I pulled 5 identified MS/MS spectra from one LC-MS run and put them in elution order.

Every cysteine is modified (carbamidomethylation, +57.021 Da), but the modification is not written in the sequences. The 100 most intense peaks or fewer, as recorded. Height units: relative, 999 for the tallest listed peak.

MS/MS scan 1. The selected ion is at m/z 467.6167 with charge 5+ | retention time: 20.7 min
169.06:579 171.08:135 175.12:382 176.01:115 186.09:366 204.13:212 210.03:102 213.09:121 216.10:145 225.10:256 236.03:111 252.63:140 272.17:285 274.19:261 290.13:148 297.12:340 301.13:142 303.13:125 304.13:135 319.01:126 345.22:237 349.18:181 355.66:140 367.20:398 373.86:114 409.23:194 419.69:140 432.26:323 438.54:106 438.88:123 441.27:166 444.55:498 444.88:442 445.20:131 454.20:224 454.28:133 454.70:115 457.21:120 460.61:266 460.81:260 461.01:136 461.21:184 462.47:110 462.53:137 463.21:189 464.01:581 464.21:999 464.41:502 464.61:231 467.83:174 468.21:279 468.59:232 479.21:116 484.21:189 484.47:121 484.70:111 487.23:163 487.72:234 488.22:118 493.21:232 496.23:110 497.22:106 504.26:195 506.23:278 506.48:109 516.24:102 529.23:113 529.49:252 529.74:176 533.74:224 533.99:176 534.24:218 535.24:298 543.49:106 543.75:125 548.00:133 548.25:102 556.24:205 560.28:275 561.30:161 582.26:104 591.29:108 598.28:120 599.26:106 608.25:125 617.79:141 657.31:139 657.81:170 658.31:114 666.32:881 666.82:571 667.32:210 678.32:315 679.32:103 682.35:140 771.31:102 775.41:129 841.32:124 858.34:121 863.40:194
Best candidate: QGQSSHYSQPDKQGQSSHYGK (firm)
Annotation: 169.06 -> b2-17 | 186.09 -> b2 | 204.13 -> y2 | 213.09 -> internal PD | 216.10 -> internal QS | 225.10 -> internal SH | 252.63 -> y4(2+) | 297.12 -> b3-17 | 301.13 -> internal HY | 304.13 -> b6-18(2+) | 349.18 -> y3-18 | 367.20 -> y3 | 373.86 -> y10(3+) | 444.55 -> y12(3+) | 444.88 -> y12(3+) isotope | 464.01 -> p-18(5+) | 464.21 -> p-17(5+) | 464.41 -> p-17(5+) isotope | 464.61 -> p-17(5+) 2nd isotope | 487.72 -> y9-17(2+) | 488.22 -> y9-17(2+) isotope | 493.21 -> b9-18(2+) | 496.23 -> y9(2+) | 504.26 -> y4 | 560.28 -> y10(2+) | 591.29 -> y5 | 608.25 -> b11(2+) | 617.79 -> y11(2+) | 657.31 -> y12-18(2+) | 657.81 -> y12-17(2+) | 658.31 -> y12-17(2+) isotope | 666.32 -> y12(2+) | 666.82 -> y12(2+) isotope | 667.32 -> y12(2+) 2nd isotope | 678.32 -> y6 | 679.32 -> y6 isotope | 771.31 -> b7-17 | 858.34 -> b8-17 | 863.40 -> y8

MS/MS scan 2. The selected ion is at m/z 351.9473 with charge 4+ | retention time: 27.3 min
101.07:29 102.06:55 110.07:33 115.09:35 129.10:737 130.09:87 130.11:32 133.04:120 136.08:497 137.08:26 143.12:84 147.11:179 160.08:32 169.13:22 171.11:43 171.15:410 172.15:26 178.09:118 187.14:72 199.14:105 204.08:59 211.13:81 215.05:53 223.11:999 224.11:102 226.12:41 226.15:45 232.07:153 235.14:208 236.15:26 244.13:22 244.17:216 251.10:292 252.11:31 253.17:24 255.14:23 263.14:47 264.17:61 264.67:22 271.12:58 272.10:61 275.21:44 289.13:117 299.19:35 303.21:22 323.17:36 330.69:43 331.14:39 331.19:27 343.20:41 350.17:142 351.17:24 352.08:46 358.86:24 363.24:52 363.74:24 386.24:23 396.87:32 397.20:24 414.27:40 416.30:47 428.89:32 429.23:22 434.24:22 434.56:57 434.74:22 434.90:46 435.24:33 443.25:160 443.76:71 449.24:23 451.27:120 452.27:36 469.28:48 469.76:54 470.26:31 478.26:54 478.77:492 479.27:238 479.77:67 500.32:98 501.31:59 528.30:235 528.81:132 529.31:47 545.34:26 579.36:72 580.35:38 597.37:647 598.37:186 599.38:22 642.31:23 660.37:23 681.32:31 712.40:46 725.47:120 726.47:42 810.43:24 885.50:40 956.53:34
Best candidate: SYVVACKPPQKK (firm)
Annotation: 101.07 -> Imm-Q | 129.10 -> y1-18 | 130.09 -> y1-17 | 130.11 -> y1-18 isotope | 133.04 -> Imm-C(cam) | 136.08 -> Imm-Y | 137.08 -> Imm-Y isotope | 143.12 -> internal VA-28 | 147.11 -> y1 | 171.11 -> internal VA | 171.15 -> internal VV-28 | 172.15 -> internal VV-28 isotope | 199.14 -> internal VV | 204.08 -> internal AC-28 | 223.11 -> a2 | 224.11 -> a2 isotope | 226.12 -> internal PQ | 226.15 -> internal KP | 232.07 -> internal AC | 235.14 -> internal YV-28 | 236.15 -> internal YV-28 isotope | 251.10 -> b2 | 252.11 -> b2 isotope | 263.14 -> internal YV | 275.21 -> y2 | 289.13 -> internal CK | 299.19 -> y5(2+) | 323.17 -> internal PPQ | 331.14 -> internal VAC | 350.17 -> b3 | 351.17 -> b3 isotope | 363.24 -> y6(2+) | 363.74 -> y6(2+) isotope | 386.24 -> y3-17 | 443.25 -> y7(2+) | 443.76 -> y7(2+) isotope | 449.24 -> b4 | 451.27 -> internal KPPQ | 452.27 -> internal KPPQ isotope | 478.77 -> y8(2+) | 479.27 -> y8(2+) isotope | 479.77 -> y8(2+) 2nd isotope | 500.32 -> y4 | 528.30 -> y9(2+) | 528.81 -> y9(2+) isotope | 529.31 -> y9(2+) 2nd isotope | 597.37 -> y5 | 598.37 -> y5 isotope | 599.38 -> y5 2nd isotope | 725.47 -> y6 | 726.47 -> y6 isotope | 885.50 -> y7 | 956.53 -> y8

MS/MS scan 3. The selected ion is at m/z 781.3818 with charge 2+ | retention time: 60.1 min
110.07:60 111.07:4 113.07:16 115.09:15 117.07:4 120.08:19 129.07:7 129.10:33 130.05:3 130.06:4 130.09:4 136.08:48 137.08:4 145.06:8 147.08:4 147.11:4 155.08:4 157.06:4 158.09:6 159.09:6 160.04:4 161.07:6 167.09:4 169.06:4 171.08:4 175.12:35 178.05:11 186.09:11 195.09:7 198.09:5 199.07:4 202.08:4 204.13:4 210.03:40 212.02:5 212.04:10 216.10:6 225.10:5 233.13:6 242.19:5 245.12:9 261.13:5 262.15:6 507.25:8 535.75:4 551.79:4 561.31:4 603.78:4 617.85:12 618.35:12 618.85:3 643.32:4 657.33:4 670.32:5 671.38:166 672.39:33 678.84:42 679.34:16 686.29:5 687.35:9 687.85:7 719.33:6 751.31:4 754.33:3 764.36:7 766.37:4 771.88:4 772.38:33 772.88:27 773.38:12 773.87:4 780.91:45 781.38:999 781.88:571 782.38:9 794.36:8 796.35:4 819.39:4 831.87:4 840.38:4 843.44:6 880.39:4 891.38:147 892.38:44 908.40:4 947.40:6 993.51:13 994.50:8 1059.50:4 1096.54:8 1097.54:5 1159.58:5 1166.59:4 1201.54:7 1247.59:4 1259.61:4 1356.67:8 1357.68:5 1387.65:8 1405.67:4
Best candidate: GMPYGGRGDPVNVSR (good)
Annotation: 136.08 -> Imm-Y | 137.08 -> Imm-Y isotope | 158.09 -> y1-17 | 161.07 -> a2 | 175.12 -> y1 | 233.13 -> internal PY-28 | 245.12 -> y2-17 | 261.13 -> internal PY | 262.15 -> y2 | 671.38 -> y6 | 672.39 -> y6 isotope | 678.84 -> y13-17(2+) | 679.34 -> y13-17(2+) isotope | 687.35 -> y13(2+) | 687.85 -> y13(2+) isotope | 719.33 -> b7 | 772.38 -> p-18(2+) | 772.88 -> p-18(2+) isotope | 773.38 -> p-18(2+) 2nd isotope | 781.38 -> p(2+) | 781.88 -> p(2+) isotope | 782.38 -> p(2+) 2nd isotope | 843.44 -> y8 | 891.38 -> b9 | 892.38 -> b9 isotope | 1096.54 -> y11-17 | 1097.54 -> y11-17 isotope | 1201.54 -> b12 | 1259.61 -> y12-17 | 1356.67 -> y13-17 | 1357.68 -> y13-17 isotope | 1387.65 -> b14

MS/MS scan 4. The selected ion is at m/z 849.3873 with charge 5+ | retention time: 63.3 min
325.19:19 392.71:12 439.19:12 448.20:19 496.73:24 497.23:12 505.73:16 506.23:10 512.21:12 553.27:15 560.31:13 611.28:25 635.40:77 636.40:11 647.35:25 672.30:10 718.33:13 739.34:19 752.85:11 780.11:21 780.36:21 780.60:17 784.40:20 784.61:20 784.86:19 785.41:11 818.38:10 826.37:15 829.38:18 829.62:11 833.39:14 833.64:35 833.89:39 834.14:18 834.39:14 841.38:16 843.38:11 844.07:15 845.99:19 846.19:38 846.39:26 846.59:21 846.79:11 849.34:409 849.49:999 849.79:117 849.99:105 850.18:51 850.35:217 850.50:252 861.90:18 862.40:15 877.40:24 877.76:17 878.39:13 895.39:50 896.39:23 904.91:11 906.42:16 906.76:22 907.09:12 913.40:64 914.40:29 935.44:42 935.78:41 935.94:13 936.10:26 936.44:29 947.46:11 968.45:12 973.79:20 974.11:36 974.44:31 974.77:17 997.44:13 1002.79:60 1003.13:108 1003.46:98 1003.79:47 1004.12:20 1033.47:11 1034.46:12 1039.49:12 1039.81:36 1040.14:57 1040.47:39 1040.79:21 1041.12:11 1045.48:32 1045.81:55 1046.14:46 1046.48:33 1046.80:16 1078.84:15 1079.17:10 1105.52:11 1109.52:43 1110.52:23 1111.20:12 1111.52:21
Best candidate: DTASHVQSSPVQSDSSTAKEHGHFSSLSQDSAYHSGIQSR (good)
Annotation: 325.19 -> internal PVQ | 392.71 -> y7(2+) | 448.20 -> b9-18(2+) | 496.73 -> b10-18(2+) | 497.23 -> b10-18(2+) isotope | 505.73 -> b10(2+) | 506.23 -> b10(2+) isotope | 512.21 -> b5 | 553.27 -> y10(2+) | 560.31 -> y5 | 611.28 -> b6 | 647.35 -> y6 | 718.33 -> y13(2+) | 739.34 -> b7 | 784.40 -> y7 | 785.41 -> y7 isotope | 818.38 -> y15(2+) | 826.37 -> b8 | 845.99 -> p-17(5+) | 846.19 -> p-17(5+) isotope | 846.39 -> p-17(5+) 2nd isotope | 846.59 -> p-17(5+) 3rd isotope | 861.90 -> y16(2+) | 862.40 -> y16(2+) isotope | 895.39 -> b9-18 | 896.39 -> b9-18 isotope | 906.42 -> y25(3+) | 906.76 -> y25(3+) isotope | 907.09 -> y25(3+) 2nd isotope | 913.40 -> b9 | 914.40 -> b9 isotope | 935.44 -> y17(2+) | 935.94 -> y17(2+) isotope | 947.46 -> y8 | 973.79 -> y27(3+) | 974.11 -> y27(3+) isotope | 974.44 -> y27(3+) 2nd isotope | 974.77 -> y27(3+) 3rd isotope | 1002.79 -> y28(3+) | 1003.13 -> y28(3+) isotope | 1003.46 -> y28(3+) 2nd isotope | 1003.79 -> y28(3+) 3rd isotope | 1045.48 -> y29(3+) | 1045.81 -> y29(3+) isotope | 1046.14 -> y29(3+) 2nd isotope | 1046.48 -> y29(3+) 3rd isotope | 1105.52 -> y10 | 1109.52 -> b11 | 1110.52 -> b11 isotope | 1111.52 -> b11 2nd isotope

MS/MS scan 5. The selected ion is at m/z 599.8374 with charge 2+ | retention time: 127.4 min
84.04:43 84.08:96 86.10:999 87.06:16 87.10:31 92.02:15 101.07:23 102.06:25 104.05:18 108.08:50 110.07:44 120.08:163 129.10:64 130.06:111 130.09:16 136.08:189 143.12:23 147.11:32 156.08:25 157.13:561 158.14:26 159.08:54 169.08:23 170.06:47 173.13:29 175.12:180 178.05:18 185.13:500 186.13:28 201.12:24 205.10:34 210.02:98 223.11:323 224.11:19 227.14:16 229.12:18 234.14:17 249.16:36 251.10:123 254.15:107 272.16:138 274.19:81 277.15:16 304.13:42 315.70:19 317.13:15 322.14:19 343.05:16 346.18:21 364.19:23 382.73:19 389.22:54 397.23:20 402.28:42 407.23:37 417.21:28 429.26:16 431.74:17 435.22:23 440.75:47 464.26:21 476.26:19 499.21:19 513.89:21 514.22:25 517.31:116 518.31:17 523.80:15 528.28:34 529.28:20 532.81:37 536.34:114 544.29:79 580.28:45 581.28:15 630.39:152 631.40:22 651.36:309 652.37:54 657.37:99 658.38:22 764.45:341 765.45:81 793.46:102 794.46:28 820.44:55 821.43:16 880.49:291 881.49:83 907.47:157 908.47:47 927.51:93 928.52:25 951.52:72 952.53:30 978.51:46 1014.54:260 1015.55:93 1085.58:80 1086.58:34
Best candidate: LASVRREDPR (good)
Annotation: 84.04 -> Imm-E-18 | 86.10 -> Imm-L/I | 87.10 -> Imm-L/I isotope | 102.06 -> Imm-E | 157.13 -> a2 | 158.14 -> a2 isotope | 175.12 -> y1 | 185.13 -> b2 | 186.13 -> b2 isotope | 254.15 -> b3-18 | 272.16 -> b3 | 464.26 -> b8(2+) | 1014.54 -> y8 | 1015.55 -> y8 isotope | 1085.58 -> y9 | 1086.58 -> y9 isotope

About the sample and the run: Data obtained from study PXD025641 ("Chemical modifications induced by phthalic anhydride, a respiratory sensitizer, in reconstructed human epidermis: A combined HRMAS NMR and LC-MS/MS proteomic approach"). The sample is from Homo sapiens. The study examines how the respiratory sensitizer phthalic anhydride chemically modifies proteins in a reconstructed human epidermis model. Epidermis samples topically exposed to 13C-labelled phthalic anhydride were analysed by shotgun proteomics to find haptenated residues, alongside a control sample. The digest was prepared with trypsin. Instrument for these spectra: Q Exactive HF.